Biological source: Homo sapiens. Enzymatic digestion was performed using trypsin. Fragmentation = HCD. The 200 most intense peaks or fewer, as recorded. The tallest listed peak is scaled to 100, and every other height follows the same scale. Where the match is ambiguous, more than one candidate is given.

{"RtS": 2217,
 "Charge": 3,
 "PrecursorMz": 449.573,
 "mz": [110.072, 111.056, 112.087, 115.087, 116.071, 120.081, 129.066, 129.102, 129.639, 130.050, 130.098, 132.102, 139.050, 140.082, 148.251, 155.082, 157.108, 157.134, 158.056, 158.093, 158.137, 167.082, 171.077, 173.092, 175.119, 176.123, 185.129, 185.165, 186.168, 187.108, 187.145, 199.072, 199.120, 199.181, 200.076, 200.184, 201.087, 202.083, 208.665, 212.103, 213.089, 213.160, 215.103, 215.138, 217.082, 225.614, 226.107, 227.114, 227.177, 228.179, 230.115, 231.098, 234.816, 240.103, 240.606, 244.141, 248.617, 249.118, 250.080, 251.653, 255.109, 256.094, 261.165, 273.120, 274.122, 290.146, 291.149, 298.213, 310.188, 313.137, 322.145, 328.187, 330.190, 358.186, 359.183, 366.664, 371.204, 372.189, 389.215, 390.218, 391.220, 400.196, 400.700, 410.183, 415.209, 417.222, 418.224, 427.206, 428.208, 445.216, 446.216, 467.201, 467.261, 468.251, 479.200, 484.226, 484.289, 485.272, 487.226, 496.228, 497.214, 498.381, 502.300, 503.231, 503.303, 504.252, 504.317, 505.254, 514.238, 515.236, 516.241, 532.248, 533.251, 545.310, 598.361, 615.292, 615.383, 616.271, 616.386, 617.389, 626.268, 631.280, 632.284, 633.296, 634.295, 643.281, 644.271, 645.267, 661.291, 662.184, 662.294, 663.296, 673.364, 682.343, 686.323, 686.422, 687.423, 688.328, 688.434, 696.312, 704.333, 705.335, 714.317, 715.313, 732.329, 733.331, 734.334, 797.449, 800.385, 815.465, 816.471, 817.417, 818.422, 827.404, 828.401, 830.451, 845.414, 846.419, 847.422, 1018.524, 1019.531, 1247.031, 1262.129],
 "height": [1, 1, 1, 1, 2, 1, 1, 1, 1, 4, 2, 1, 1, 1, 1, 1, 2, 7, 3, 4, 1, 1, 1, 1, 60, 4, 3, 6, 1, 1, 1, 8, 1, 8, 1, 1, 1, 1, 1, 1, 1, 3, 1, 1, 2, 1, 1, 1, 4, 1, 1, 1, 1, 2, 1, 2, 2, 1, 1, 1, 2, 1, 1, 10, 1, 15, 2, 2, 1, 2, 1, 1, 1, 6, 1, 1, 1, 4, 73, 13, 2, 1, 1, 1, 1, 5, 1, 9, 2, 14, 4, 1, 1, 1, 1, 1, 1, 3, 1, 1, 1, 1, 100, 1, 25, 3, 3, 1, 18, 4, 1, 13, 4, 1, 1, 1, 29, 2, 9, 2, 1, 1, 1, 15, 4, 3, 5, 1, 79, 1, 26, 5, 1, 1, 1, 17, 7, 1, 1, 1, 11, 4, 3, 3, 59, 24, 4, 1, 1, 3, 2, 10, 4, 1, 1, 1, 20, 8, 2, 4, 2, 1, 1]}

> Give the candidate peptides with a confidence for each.
RSNSSEALLVDR - 0.99

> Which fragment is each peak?
502.300: y4, 661.291: b6, 389.215: y3, 175.119: y1, 732.329: b7, 615.383: y5, 662.294: b6 iso1, 503.303: y4 iso1, 733.331: b7 iso1, 845.414: b8, 514.238: b5-H2O, 686.422: y6, 633.296: a6, 290.146: y2, 445.216: b4, 390.218: y3 iso1, 532.248: b5, 704.333: a7, 273.120: y2-NH3, 817.417: a8, 427.206: b4-H2O, 616.386: y5 iso1, 846.419: b8 iso1, 199.072: int(SE-H2O), 199.181: int(LL-CO), 157.134: int(AL-CO), 687.423: y6 iso1, 358.186: b3, 185.165: int(LV-CO), 417.222: a4, 663.296: b6 iso2, 644.271: b6-NH3, 158.093: y1-NH3, 372.189: y3-NH3, 227.177: int(LL), 176.123: y1 iso1, 533.251: b5 iso1, 446.216: b4 iso1, 705.335: a7 iso1, 734.334: b7 iso2, 634.295: a6 iso1, 818.422: a8 iso1, 485.272: y4-NH3, 714.317: b7-H2O, 213.160: int(LV), 185.129: int(AL), 815.465: y7, 504.252: a5, 643.281: b6-H2O, 244.141: b2, 298.213: int(ALL), 217.082: int(SE), 816.471: y7 iso1, 291.149: y2 iso1, 157.108: y1-H2O, 847.422: b8 iso2, 428.208: b4-H2O iso1, 391.220: y3 iso2, 617.389: y5 iso2, 112.087: imm R-NH3, 251.653: y4^2, 201.087: int(EA), 322.145: b6-H2O^2, 215.103: int(VD), 598.361: y5-NH3, 328.187: int(LVD), 827.404: b8-H2O, 797.449: y7-H2O, 173.092: int(EA-CO), 484.289: y4-H2O, 200.076: int(SE-H2O) iso1, 200.184: int(LL-CO) iso1, 505.254: a5 iso1, 187.108: int(VD-CO), 186.168: int(LV-CO) iso1, 418.224: a4 iso1, 274.122: y2-NH3 iso1, 330.190: a3, 828.401: b8-H2O iso1, 366.664: b7^2, 227.114: b2-NH3, 158.137: int(AL-CO) iso1, 202.083: int(SN), 371.204: y3-H2O, 228.179: int(LL) iso1

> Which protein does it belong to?
Coiled-coil domain-containing protein 120 (CCDC120, Q96HB5), residues 357 to 368.

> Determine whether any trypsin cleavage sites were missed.
The missed-cleavage count is 1, with no cut after R1.

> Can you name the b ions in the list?
b2, b3, b4, b5, b6, b7 and b8.

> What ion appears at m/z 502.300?
The annotation at m/z 502.300 is y4, which stands for the last 4 residues (LVDR), charge 1+.